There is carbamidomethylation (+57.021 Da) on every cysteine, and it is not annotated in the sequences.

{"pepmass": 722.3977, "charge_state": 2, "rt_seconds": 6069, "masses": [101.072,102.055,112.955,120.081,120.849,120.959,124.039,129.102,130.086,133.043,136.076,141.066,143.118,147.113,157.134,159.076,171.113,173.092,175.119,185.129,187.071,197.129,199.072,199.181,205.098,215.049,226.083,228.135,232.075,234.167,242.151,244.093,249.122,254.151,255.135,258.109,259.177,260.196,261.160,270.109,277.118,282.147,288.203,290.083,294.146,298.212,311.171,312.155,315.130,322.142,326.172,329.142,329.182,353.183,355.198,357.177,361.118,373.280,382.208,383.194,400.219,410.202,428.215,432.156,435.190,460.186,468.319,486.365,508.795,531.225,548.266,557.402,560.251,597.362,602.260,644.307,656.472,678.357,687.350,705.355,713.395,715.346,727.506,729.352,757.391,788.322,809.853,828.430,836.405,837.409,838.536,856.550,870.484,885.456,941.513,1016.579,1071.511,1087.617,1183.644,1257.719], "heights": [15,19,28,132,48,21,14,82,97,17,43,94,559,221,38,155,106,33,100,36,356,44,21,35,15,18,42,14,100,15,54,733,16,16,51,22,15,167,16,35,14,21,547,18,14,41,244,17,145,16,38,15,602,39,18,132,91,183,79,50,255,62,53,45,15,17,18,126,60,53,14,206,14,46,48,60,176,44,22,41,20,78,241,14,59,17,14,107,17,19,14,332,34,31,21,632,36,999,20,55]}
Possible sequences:
- GEGIACEAVALLIK [very high]
Formula: C63H110N16O20S
Calculated mass: 1442.7803 Da
Precursor mass error: +0.4 ppm
Bonds covered: 12 of 13
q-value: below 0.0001
Taxon: Escherichia coli
Precursor neutral mass: 1442.781 Da
Stretches of unproven order: G1-E2
Fragment assignments: 102.055 E immonium, 129.102 y1-H2O, 130.086 y1-NH3, 133.043 C(cam) immonium, 143.118 internal-GI-CO, 147.113 y1, 157.134 internal-IA-CO, 159.076 a2, 171.113 internal-GI, 185.129 internal-IA, 187.071 b2, 226.083 b3-H2O, 232.075 internal-AC, 242.151 internal-GIA, 244.093 b3, 260.196 y2, 290.083 internal-CE, 298.212 internal-ALL, 329.182 a4, 357.177 b4, 361.118 internal-ACE, 373.280 y3, 400.219 a5, 410.202 b5-H2O, 428.215 b5, 432.156 internal-ACEA, 460.186 internal-CEAV, 486.365 y4, 508.795 y9++, 557.402 y5, 656.472 y6, 713.395 precursor-H2O++, 727.506 y7, 788.322 b8, 838.536 y8-H2O, 856.550 y8, 1016.579 y9, 1071.511 b11, 1087.617 y10, 1257.719 y12

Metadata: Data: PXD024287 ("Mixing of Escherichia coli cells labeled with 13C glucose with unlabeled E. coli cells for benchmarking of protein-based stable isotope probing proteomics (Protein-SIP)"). The sample was obtained from Escherichia coli. Recorded for this sample: strain: K-12; material: cell pellet; medium: M9 minimal medium with glucose. Digest: trypsin. Instrument used: Q Exactive Plus. Fragmentation used: HCD.